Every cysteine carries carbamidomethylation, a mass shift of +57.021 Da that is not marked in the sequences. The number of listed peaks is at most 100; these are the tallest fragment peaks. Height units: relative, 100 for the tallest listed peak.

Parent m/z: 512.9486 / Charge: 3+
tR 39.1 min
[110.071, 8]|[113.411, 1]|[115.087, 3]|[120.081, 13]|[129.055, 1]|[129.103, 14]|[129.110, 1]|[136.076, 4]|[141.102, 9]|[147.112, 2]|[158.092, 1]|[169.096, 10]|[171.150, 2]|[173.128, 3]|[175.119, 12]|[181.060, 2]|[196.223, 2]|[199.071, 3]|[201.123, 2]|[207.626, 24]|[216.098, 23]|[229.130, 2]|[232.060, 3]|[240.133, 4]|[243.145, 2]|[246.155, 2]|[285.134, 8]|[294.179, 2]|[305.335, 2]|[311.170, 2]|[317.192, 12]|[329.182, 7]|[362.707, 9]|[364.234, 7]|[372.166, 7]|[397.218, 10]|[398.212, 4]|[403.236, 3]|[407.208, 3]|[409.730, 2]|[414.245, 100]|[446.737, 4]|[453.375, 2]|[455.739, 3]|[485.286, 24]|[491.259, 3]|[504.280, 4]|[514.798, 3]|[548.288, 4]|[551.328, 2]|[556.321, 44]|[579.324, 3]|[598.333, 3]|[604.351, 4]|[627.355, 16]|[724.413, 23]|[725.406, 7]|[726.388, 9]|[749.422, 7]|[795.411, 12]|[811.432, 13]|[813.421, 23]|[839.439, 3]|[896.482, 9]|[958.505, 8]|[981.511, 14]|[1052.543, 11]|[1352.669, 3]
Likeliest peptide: SQLLHFSPAAAPAAR
Probability: 99%
Alternative assignments: none close
Mods: none | Molecular formula: C69H109N21O19 | Calculated monoisotopic mass: 1535.8209 Da | Matched intensity: 86% | Protein: Protein Daple (CCDC88C, Q9P219) | Species: Homo sapiens | Neutral mass: 1535.824 Da | Order not shown by the fragments: none
Assigned peaks:
  110.071 imm. H
  120.081 imm. F
  141.102 PA-CO internal
  158.092 y_1-NH3
  169.096 PA internal
  175.119 y_1
  199.071 b_2-NH3
  207.626 y_4 2+
  216.098 b_2
  229.130 y_2-NH3
  240.133 PAA internal
  243.145 y_5 2+
  246.155 y_2
  285.134 HF internal
  311.170 b_3-H2O
  317.192 y_3
  329.182 b_3
  362.707 y_8 2+
  364.234 LLH internal
  372.166 HFS internal
  397.218 y_4-NH3
  398.212 b_7-H2O 2+
  407.208 b_7 2+
  414.245 y_4
  446.737 b_8-H2O 2+
  455.739 b_8 2+
  485.286 y_5
  491.259 b_9 2+
  548.288 y_11 2+
  551.328 a_5
  556.321 y_6
  579.324 b_5
  627.355 y_7
  724.413 y_8
  725.406 y_14 2+
  726.388 b_6
  795.411 b_7-H2O
  811.432 y_9
  813.421 b_7
  958.505 y_10
  981.511 b_9
  1052.543 b_10

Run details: The sample was prepared from Homo sapiens. Acquired with HCD fragmentation.